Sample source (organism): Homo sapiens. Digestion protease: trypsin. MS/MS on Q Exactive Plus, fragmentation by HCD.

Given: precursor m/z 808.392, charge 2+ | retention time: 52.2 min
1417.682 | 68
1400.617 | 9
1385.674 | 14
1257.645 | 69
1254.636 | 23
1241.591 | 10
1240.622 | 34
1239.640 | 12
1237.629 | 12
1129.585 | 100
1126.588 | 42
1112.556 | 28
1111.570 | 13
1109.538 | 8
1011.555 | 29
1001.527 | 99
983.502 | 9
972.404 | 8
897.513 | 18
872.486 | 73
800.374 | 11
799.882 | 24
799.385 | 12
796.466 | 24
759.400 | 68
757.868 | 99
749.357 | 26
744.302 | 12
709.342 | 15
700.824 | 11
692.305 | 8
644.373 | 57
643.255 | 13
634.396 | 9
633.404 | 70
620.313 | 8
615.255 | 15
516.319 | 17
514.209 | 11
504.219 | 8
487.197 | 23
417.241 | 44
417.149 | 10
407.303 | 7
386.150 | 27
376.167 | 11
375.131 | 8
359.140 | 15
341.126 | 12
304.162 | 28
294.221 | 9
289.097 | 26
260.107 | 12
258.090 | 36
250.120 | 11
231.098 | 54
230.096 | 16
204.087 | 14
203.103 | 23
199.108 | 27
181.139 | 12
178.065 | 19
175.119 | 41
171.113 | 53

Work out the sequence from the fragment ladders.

Precursor (2+) at m/z 808.392: neutral mass 1614.769 Da.

y series, read from the C-terminus, starting from water plus a proton (19.018):
y1 181.139: +162.121 = R(+6.02)
y2 294.221: +113.082 = L/I
y3 407.303: +113.082 = L/I
y5 633.404: +226.101 = possibly E + P (order not shown)
y6 796.466: +163.062 = Y
y7 897.513: +101.047 = T
y8 1011.555: +114.042 = N
y9 1126.588: +115.033 = D
y10 1254.636: +128.048 = Q
y11 1385.674: +131.038 = M
MH+ minus the last y ion: 230.10 = possibly E + T, or M + V (order not shown)

The steps fix [gap 230.10]MQDNTY[gap 226.101]LLR[+6.0201], where a mass stands for residues that they leave open. Mass does not tell L from I, so L stands for either.

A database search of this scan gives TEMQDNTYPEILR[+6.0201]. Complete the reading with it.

230.10: TE, 230.090 by calculation
226.101: PE, 226.095 by calculation
The whole peptide comes to 1614.766 Da, against 1614.769 measured.

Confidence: secure, 99%
Annotation: y1+ = 181.139, a2+ = 203.103, b2+ = 231.098, y2+ = 294.221, MQD internal = 375.131, y3+ = 407.303, y5+ = 633.404, y12-NH3++ = 749.357, y12++ = 757.868, y6+ = 796.466, parent-H2O++ = 799.385, parent-NH3++ = 799.882, y7+ = 897.513, y8+ = 1011.555, y9-NH3+ = 1109.538, y9+ = 1126.588, y10-NH3+ = 1237.629, y10+ = 1254.636, y11+ = 1385.674